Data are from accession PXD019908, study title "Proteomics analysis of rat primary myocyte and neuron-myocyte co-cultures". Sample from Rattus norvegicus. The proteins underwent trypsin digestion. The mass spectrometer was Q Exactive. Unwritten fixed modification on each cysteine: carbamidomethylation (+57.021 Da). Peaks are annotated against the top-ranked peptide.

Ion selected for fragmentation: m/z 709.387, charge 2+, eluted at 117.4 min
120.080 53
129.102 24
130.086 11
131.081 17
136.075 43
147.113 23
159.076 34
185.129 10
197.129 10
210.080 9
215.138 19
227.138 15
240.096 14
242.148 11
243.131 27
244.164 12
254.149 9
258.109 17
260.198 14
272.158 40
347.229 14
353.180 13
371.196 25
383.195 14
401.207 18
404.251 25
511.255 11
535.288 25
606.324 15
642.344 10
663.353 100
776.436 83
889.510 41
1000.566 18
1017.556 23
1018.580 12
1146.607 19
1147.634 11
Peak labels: y1 +K at 147.11 | y2 +L at 260.20 | y3 +S at 347.23 | y4 +G at 404.25 | y5 +M at 535.29 | y6 +A at 606.32 | y7 +G at 663.35 | y8 +L at 776.44 | y9 +L at 889.51 | y10 +Q at 1017.56 | y11 +E at 1146.61 | b2 +SA at 159.08 | b3 +L at 272.16 | b4 +E at 401.21 | b6 +QL at 642.34 | y1-H2O at 129.10 | y1-NH3 at 130.09 | y10-NH3 at 1000.57 | b3-H2O at 254.15 | b4-H2O at 383.20 | b5-H2O at 511.26 | a2 at 131.08 | a3 at 244.16 | int(AL) at 185.13 | int(LE-CO) at 215.14 | int(EQ-H2O) at 240.10 | int(QL) at 242.15 | int(LE) at 243.13 | int(EQ) at 258.11
Leading candidate: SALEQLLGAMGSLK [99%]
Modified residues: none | Matched intensity: 78% | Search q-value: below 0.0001 | Source protein: Transmembrane protein 176B (Tmem176b, Q925D4) | Protein positions: 31-44 | Precursor neutral mass: 1416.759 Da | Order not shown by the fragments: S1-A2